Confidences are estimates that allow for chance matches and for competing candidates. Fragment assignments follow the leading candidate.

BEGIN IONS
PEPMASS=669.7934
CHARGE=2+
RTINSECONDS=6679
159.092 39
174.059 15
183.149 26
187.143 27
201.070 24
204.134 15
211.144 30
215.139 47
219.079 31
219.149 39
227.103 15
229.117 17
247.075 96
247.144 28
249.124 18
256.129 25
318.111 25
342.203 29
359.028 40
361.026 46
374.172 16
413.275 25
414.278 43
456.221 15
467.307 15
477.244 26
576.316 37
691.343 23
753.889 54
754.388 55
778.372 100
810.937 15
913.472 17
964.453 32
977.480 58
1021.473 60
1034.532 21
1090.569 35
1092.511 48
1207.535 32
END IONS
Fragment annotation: y4 477.24, y5 576.32, y6 691.34, y7 778.37, y8 964.45, y9 1021.47, y10 1092.51, y11 1207.54, b2 247.08, b3 318.11, a2 219.08, Imm-W 159.09
Peptide: MDAGWSDVGSWK
Estimated probability: 0.99
Chemical formula: C59H83N15O19S
Share of listed intensity explained: 40%
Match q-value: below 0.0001
From protein: mannose-1-phosphate guanylyltransferase (xanB, O66852)
Precursor neutral mass: 1337.572 Da
Stretches of unproven order: G9-K12

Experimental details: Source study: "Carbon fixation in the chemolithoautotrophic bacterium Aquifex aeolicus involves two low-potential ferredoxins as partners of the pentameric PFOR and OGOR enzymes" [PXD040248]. Sample: Aquifex aeolicus. Experimental condition: strain: VF5; material: cells; medium: SME mineral medium with thiosulfate under H2/CO2; time: late exponential phase; extract: total protein extract (5% SDS), S-Trap digestion. The sample was digested using trypsin. For these measurements the instrument was Q Exactive and fragmentation was done by HCD.